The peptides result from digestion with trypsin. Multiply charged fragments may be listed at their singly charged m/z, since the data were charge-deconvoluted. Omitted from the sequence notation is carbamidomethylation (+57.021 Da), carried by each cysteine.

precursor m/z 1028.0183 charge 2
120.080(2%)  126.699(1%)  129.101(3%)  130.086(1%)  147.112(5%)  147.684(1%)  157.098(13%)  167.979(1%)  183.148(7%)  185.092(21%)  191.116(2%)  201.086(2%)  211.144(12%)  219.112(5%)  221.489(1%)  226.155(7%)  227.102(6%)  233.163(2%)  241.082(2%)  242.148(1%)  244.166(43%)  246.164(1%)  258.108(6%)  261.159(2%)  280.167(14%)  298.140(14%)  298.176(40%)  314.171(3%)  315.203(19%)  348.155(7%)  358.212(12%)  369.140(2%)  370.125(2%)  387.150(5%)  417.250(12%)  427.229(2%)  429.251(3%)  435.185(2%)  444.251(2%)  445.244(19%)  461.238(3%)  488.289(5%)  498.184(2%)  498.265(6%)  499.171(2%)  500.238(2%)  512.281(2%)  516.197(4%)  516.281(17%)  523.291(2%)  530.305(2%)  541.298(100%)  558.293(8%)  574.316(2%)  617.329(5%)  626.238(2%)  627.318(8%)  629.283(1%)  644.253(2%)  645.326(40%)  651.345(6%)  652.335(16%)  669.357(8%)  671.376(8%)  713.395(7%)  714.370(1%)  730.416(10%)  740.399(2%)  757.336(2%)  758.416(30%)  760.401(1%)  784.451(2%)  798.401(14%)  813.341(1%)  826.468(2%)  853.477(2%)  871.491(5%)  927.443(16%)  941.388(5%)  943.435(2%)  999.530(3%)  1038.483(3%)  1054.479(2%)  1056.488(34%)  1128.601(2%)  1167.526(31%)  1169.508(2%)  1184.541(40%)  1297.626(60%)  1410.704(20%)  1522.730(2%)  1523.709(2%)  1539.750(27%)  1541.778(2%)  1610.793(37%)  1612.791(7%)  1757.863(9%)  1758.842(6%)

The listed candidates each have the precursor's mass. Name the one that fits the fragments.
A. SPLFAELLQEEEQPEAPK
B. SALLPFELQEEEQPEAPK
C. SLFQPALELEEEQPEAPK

A = SPLFAELLQEEEQPEAPK.

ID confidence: confident, 99%
Fragment annotation:
y1	147.112
y2	244.166
y3	315.203
y4	444.251
y5	541.298
y6	669.357
y7	798.401
y8	927.443
y9	1056.488
y10	1184.541
y11	1297.626
y12	1410.704
y13	1539.750
y14	1610.793
y15	1757.863
b2	185.092
b3	298.176
b4	445.244
b5	516.281
b6	645.326
b7	758.416
b8	871.491
b10	1128.601
y1-H2O	129.101
y1-NH3	130.086
y2-H2O	226.155
y5-H2O	523.291
y6-H2O	651.345
y6-NH3	652.335
y9-H2O	1038.483
y10-NH3	1167.526
y13-NH3	1522.730
b3-H2O	280.167
b4-H2O	427.229
b5-H2O	498.265
b6-H2O	627.318
b7-H2O	740.399
b8-H2O	853.477
a2	157.098
a4	417.250
a5	488.289
a6	617.329
a7	730.416
internal PL-CO	183.148
internal AE	201.086
internal PL	211.144
internal FA	219.112
internal PE	227.102
internal LF-CO	233.163
internal LQ	242.148
internal QE	258.108
internal LF	261.159
internal PEA	298.140
internal AEL	314.171
internal FAE	348.155
internal PLF	358.212
internal QEE-H2O	369.140
internal QEE	387.150
internal PLFA	429.251
internal LFAE	461.238
internal LQEE	500.238
internal QEEE	516.197
internal PLFAE	558.293
internal PLFAEL	671.376
immonium F	120.080